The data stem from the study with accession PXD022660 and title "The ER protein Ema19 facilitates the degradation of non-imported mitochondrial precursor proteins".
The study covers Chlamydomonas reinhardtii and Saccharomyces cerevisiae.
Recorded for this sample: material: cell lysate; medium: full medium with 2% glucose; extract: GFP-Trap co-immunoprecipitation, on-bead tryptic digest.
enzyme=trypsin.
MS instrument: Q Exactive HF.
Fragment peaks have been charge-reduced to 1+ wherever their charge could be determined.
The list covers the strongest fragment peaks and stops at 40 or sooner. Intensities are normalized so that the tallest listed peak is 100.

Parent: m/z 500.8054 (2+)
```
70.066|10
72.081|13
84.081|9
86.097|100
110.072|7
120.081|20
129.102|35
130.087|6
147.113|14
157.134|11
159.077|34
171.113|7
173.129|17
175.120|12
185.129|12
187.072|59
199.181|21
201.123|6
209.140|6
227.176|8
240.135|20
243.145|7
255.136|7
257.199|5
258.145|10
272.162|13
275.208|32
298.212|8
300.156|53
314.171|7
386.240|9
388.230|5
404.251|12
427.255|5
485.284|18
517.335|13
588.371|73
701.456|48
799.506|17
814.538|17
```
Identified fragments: y_1 at 147.113, y_2 at 275.208, y_3 at 404.251, y_4 at 517.335, y_5 at 588.371, y_6 at 701.456, y_7 at 814.538, b_2 at 187.072, b_3 at 300.156, y_1-H2O at 129.102, y_1-NH3 at 130.087, y_2-H2O at 257.199, y_3-H2O at 386.240, a_2 at 159.077, a_3 at 272.162, internal AL-CO at 157.134, internal AL at 185.129, internal LI-CO at 199.181, internal LI at 227.176, internal EK-H2O at 240.135, internal EK at 258.145, internal ALI at 298.212, internal AIE at 314.171, internal IAIE at 427.255, imm(K-NH3) at 84.081, imm(L/I) at 86.097
Rank 1: DALIAIEKK (99%)
Mods: none
Calculated mass: 999.5964 Da
Bonds covered: 7 of 8
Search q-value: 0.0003
Protein match: Leucine--tRNA ligase, cytoplasmic (CDC60, P26637)
Residues: 14-22